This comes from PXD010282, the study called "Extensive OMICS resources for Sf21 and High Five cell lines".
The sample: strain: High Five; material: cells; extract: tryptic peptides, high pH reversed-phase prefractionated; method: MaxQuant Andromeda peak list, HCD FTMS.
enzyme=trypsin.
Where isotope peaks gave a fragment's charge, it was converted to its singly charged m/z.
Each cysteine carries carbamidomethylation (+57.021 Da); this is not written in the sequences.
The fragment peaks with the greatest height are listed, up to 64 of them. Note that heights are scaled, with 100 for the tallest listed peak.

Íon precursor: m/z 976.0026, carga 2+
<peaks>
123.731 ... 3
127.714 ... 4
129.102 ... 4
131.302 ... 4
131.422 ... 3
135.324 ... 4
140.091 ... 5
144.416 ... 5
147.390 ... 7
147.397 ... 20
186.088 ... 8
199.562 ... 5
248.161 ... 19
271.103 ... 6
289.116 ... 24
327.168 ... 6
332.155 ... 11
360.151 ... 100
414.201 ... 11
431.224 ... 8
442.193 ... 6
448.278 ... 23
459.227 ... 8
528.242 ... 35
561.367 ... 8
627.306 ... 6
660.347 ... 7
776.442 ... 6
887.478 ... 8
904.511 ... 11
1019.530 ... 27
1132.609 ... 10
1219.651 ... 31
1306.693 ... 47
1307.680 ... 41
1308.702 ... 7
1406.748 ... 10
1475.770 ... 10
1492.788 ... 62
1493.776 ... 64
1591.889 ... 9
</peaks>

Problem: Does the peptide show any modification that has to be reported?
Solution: No.

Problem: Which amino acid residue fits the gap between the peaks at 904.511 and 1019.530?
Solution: The gap amounts to 115.019; the matching residue is aspartate (D) at residue mass 115.027.

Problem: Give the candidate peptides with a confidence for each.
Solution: SSNAVSVSSLDQNTLSITK
P(correct): 99%

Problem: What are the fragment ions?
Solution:
m/z 129.102: y1-18
m/z 186.088: int NA
m/z 248.161: y2
m/z 271.103: b3-18
m/z 289.116: b3
m/z 332.155: a4
m/z 360.151: b4
m/z 431.224: a5
m/z 442.193: b5-17
m/z 448.278: y4
m/z 459.227: b5
m/z 528.242: b6-18
m/z 561.367: y5
m/z 627.306: b7-18
m/z 776.442: y7
m/z 887.478: y8-17
m/z 904.511: y8
m/z 1019.530: y9
m/z 1132.609: y10
m/z 1219.651: y11
m/z 1306.693: y12
m/z 1475.770: y14-17
m/z 1492.788: y14

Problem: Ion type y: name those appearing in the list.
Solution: y2, y4, y5, y7, y8, y9, y10, y11, y12 and y14.